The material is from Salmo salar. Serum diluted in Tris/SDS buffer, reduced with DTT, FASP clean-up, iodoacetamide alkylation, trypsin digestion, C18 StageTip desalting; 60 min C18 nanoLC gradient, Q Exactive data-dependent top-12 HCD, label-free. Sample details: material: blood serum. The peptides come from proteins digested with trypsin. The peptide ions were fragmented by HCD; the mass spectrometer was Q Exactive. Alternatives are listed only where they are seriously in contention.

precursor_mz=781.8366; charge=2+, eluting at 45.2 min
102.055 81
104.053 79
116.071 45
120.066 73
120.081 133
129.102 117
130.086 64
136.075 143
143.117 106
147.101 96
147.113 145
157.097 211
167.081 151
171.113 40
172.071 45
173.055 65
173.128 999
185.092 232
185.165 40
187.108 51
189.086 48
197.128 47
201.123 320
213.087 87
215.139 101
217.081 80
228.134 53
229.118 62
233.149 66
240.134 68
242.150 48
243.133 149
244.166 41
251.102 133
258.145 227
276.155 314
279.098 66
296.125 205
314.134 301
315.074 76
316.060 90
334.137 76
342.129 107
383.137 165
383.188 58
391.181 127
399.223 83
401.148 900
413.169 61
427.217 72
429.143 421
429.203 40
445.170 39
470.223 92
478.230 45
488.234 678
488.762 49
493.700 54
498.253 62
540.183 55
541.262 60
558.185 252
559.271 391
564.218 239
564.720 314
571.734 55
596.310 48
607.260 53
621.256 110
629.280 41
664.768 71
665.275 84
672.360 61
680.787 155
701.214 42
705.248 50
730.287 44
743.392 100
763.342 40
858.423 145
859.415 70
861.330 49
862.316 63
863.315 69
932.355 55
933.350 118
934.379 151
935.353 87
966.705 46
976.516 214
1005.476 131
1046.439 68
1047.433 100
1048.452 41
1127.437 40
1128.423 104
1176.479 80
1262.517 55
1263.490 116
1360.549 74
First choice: C[Pyro-carbamidomethyl]DGIEFDAIAPDEK
Certainty: 70%
Not ruled out: nothing close
Ion assignments:
102.06 → Imm-E
120.08 → Imm-F
129.10 → y1-H2O
130.09 → y1-NH3
147.11 → y1
258.15 → y2-H2O
276.16 → y2
316.06 → b3
334.14 → internal FDA
342.13 → internal PDE
391.18 → y3
401.15 → a4
413.17 → internal APDE
429.14 → b4
470.22 → y4-H2O
488.23 → y4
541.26 → y5-H2O
558.19 → b5
559.27 → y5
672.36 → y6
705.25 → b6
743.39 → y7
858.42 → y8
1005.48 → y9